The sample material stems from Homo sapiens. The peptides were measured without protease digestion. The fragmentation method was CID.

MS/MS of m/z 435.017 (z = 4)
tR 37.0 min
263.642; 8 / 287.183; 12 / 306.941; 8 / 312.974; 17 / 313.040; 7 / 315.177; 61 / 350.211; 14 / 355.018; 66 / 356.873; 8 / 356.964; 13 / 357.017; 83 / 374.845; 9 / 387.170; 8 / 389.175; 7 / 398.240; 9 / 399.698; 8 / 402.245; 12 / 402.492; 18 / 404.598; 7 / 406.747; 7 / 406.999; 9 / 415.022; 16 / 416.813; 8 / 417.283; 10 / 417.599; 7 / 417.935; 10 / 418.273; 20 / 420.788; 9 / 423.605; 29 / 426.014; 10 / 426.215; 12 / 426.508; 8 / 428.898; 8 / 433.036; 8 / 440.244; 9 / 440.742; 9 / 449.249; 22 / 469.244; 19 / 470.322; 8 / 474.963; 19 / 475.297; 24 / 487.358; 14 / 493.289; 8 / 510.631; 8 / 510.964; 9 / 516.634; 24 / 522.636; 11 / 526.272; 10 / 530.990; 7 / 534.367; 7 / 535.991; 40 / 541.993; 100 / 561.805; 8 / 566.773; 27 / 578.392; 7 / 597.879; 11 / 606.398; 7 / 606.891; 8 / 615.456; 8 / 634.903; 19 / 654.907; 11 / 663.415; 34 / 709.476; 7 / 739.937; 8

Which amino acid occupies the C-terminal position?
That is leucine or isoleucine (L/I).

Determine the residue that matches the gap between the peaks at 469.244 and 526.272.
The gap amounts to 57.028; the matching residue is glycine (G) at residue mass 57.021.

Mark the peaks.
487.358 is y4 | 615.456 is y5 +K | 420.788 is y7^2+ +PQ | 470.322 is y8^2+ +V | 534.367 is y9^2+ +K | 606.398 is y11^2+ +GS | 404.598 is y11^3+ | 634.903 is y12^2+ +G | 423.605 is y12^3+ | 663.415 is y13^2+ +G | 474.963 is y14^3+ +P | 315.177 is b3 +RSA | 469.244 is b5 +PG | 526.272 is b6 +G | 263.642 is b6^2+ | 449.249 is b10^2+ | 561.805 is b12^2+ +PQ | 493.289 is b15^3+ +KKV | 535.991 is b16^3+ +K | 597.879 is y11-NH3^2+ | 654.907 is y13-NH3^2+ | 440.244 is b10-H2O^2+ | 287.183 is a3 | 440.742 is b10-H2O^2+ M+1 | 475.297 is y14^3+ M+1

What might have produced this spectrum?
RSAPGGGSKVPQKKVKL - 0.99

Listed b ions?
b3, b5, b6, b10, b12, b15 and b16.

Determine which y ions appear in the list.
y4, y5, y7, y8, y9, y11, y12, y13 and y14.

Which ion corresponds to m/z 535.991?
m/z 535.991 is assigned as b16^3+, that is, the first 16 residues (RSAPGGGSKVPQKKVK), charge 3+.

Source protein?
Nucleophosmin (NPM1, P06748), residues 142 to 158.